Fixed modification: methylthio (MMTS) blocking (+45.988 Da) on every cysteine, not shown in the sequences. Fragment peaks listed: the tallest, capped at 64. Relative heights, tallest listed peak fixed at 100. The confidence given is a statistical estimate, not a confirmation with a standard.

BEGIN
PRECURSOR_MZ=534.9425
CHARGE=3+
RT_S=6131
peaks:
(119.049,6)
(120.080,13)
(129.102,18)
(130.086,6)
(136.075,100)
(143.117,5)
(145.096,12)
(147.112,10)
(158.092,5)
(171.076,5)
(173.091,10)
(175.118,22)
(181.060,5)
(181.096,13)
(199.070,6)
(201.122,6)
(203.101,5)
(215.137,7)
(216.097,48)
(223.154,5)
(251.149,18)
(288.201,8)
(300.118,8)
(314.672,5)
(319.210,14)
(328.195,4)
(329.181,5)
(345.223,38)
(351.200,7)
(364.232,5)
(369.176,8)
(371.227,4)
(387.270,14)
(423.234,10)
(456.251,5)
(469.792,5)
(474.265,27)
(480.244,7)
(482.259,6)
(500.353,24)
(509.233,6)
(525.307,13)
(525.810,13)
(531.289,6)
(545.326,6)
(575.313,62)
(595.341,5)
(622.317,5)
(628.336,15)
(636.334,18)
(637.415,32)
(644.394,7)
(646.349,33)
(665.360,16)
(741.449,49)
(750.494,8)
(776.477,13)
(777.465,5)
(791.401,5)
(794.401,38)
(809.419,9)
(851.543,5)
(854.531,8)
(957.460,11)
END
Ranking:
* TALHLEEYATEGLR - 0.99
Molecular formula: C70H111N19O24 | Share of listed intensity explained: 51% | Backbone bonds with an ion: 10 of 13 | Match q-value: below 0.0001 | Protein: Phospholipid-transporting ATPase DNF2 (DNF2, Q12675) | Position in protein: 939-952
Peak identities: 136.075: immonium Y, 145.096: a2, 158.092: y1-NH3, 173.091: b2, 175.118: y1, 223.154: int. LH-CO, 251.149: int. LH, 288.201: y2, 314.672: y6-H2O^2, 328.195: y3-NH3, 345.223: y3, 364.232: int. LHL, 423.234: b4, 456.251: y4-H2O, 474.265: y4, 509.233: int. HLEE, 575.313: y5, 628.336: y6-H2O, 646.349: y6, 665.360: b6, 791.401: y7-H2O, 794.401: b7, 809.419: y7, 957.460: b8

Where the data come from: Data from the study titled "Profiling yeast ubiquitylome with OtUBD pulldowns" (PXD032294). Source species: Saccharomyces cerevisiae. Recorded for this sample: material: whole cell lysate, affinity pulldown eluate; medium: YPD; time: mid-exponential phase. Enzymatic digestion was performed using trypsin. Tandem mass spectra were obtained on Q Exactive.